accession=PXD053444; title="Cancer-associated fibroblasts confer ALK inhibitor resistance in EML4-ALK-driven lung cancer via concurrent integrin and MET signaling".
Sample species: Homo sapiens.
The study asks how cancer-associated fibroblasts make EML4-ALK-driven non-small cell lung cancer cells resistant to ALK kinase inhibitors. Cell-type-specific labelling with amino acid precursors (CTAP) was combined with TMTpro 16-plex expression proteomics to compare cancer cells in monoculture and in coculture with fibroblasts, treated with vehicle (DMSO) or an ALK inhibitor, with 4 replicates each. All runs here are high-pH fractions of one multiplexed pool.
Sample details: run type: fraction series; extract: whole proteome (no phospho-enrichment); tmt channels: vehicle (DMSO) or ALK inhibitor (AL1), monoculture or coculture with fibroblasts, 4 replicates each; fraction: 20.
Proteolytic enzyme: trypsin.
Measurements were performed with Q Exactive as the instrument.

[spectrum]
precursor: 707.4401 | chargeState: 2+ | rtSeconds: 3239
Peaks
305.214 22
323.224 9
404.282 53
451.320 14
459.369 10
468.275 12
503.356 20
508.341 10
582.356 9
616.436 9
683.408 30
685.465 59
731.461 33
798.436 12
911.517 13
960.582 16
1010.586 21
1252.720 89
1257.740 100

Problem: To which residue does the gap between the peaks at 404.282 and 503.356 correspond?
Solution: The gap amounts to 99.074; the matching residue is valine (V) at residue mass 99.068.

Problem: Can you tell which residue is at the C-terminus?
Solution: Lysine, written K.

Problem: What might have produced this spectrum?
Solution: {"(tmtpro)-VVLDTMK(tmtpro)": "90%"}

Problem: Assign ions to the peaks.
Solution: 305.21 [whole tag], 404.28 [b1], 451.32 [y1], 503.36 [b2], 582.36 [y2], 616.44 [b3], 683.41 [y3], 731.46 [b4], 798.44 [y4], 911.52 [y5], 1010.59 [y6]

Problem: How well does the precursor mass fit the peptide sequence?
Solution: Compared with the calculated m/z (707.4352), the error amounts to +6.9 ppm.

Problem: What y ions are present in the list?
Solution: y1, y2, y3, y4, y5 and y6.

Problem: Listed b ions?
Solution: b1, b2, b3 and b4.

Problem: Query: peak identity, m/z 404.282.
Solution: The identity of the m/z 404.282 peak is b1: the first residue (V), charge 1+.